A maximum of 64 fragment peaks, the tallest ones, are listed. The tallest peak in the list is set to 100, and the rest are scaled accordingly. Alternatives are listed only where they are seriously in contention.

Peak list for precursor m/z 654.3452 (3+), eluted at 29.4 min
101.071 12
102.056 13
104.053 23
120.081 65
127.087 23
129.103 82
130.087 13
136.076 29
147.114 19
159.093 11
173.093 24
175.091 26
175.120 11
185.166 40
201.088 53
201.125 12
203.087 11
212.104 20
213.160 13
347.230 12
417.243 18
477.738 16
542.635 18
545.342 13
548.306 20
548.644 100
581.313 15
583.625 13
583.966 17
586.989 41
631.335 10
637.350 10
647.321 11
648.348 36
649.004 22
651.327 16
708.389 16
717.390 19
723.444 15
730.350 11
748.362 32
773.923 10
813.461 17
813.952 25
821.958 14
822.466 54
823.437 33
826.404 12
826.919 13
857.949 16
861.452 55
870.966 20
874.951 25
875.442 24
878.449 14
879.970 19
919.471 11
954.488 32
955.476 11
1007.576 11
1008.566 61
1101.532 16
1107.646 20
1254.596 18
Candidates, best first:
1) VIPNLTFMAAKDENELR: 90%
Elemental formula: C86H141N23O27S; Mass error: +2.5 ppm; Matched intensity: 18%; Bond coverage: 4 of 16; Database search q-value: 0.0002; Protein match: 1-deoxy-D-xylulose-5-phosphate synthase (dxs, A0A8S0WGR8); Protein's organism: Acididesulfobacillus acetoxydans; Stretches of unproven order: V1-I2, N4-N14, E15-L16
Peaks accounted for:
102.056: immonium E
104.053: immonium M
120.081: immonium F
175.120: y1
185.166: a2
213.160: b2
417.243: y3
583.625: y15+++
648.348: p-H2O+++
826.404: y14++
874.951: y15++
Another precursor seems to contribute: FDRDLTLFMDYKAAQK, charge 3, m/z 654.67; its peaks: y1 147.114, y5 545.342, b5 647.321, b6 748.362, y7 823.437, b7 861.452

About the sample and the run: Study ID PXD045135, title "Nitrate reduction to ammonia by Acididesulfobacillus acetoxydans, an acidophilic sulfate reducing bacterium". The origin of the sample is Acididesulfobacillus acetoxydans. Conditions of this sample: strain: DSM 29876; material: cells; medium: anoxic basal medium with glycerol and yeast extract; time: mid-exponential phase; treatment: nitrate as electron acceptor (20 mM nitrate). Protease used: trypsin. Mass spectrometer: Orbitrap Exploris 480. Fragmentation method: HCD.